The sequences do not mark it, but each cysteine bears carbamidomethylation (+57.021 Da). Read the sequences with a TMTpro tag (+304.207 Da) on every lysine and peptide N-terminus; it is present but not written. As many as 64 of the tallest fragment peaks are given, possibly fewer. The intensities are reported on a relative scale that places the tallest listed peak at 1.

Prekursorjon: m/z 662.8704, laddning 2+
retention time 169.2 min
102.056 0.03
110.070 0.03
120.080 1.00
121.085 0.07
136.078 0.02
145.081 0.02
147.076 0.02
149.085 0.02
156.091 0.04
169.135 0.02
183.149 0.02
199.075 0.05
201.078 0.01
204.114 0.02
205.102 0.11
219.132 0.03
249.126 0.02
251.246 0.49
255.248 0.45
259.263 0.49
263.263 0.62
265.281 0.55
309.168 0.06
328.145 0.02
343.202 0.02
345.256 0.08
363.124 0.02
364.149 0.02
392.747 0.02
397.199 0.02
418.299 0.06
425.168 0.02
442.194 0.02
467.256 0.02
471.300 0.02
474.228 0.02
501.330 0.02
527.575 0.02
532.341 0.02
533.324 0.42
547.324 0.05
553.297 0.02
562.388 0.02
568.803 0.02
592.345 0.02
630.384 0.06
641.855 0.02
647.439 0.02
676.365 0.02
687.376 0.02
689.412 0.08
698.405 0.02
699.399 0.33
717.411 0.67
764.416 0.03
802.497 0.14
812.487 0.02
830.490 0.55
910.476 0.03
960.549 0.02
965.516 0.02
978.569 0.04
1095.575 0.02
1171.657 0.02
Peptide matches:
1. LDPSIFESL - very high, 98%
Mods: only the fixed ones
Formula: C55[13C]7H98N10[15N]2O19
Calculated mass: 1323.7247 Da
Backbone bonds with an ion: 6 of 8
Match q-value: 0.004
Protein match: RuvB-like helicase (Ruvbl1, G3HIC5)
Location: 172-180
Precursor neutral mass: 1323.726 Da
Peptide ends: one end was not made by the enzyme
Residues the ladder does not order: F6-E7, S8-L9
Fragment annotation:
102.056 0.03 "imm E"
110.070 0.03 "unassigned"
120.080 1.00 "imm F"
121.085 0.07 "imm F isotope"
136.078 0.02 "unassigned"
145.081 0.02 "unassigned"
147.076 0.02 "unassigned"
149.085 0.02 "unassigned"
156.091 0.04 "unassigned"
169.135 0.02 "unassigned"
183.149 0.02 "unassigned"
199.075 0.05 "unassigned"
201.078 0.01 "unassigned"
204.114 0.02 "unassigned"
205.102 0.11 "unassigned"
219.132 0.03 "y2"
249.126 0.02 "unassigned"
251.246 0.49 "unassigned"
255.248 0.45 "unassigned"
259.263 0.49 "unassigned"
263.263 0.62 "unassigned"
265.281 0.55 "unassigned"
309.168 0.06 "unassigned"
328.145 0.02 "unassigned"
343.202 0.02 "unassigned"
345.256 0.08 "unassigned"
363.124 0.02 "unassigned"
364.149 0.02 "FES internal"
392.747 0.02 "unassigned"
397.199 0.02 "unassigned"
418.299 0.06 "b1"
425.168 0.02 "unassigned"
442.194 0.02 "unassigned"
467.256 0.02 "unassigned"
471.300 0.02 "unassigned"
474.228 0.02 "unassigned"
501.330 0.02 "unassigned"
527.575 0.02 "unassigned"
532.341 0.02 "unassigned"
533.324 0.42 "b2"
547.324 0.05 "unassigned"
553.297 0.02 "unassigned"
562.388 0.02 "unassigned"
568.803 0.02 "unassigned"
592.345 0.02 "unassigned"
630.384 0.06 "b3"
641.855 0.02 "unassigned"
647.439 0.02 "unassigned"
676.365 0.02 "unassigned"
687.376 0.02 "unassigned"
689.412 0.08 "a4"
698.405 0.02 "unassigned"
699.399 0.33 "b4-H2O"
717.411 0.67 "b4"
764.416 0.03 "unassigned"
802.497 0.14 "a5"
812.487 0.02 "b5-H2O"
830.490 0.55 "b5"
910.476 0.03 "unassigned"
960.549 0.02 "unassigned"
965.516 0.02 "unassigned"
978.569 0.04 "unassigned"
1095.575 0.02 "unassigned"
1171.657 0.02 "unassigned"

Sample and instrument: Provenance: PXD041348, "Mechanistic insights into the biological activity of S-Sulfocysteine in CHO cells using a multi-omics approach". Species: Cricetulus griseus. Experimental condition: run type: fraction series; strain: CHO-K1 GS; material: cells; extract: tryptic peptides, high pH reversed-phase fraction; fraction: fraction 2. Cleavage enzyme: trypsin. Recorded on timsTOF Pro.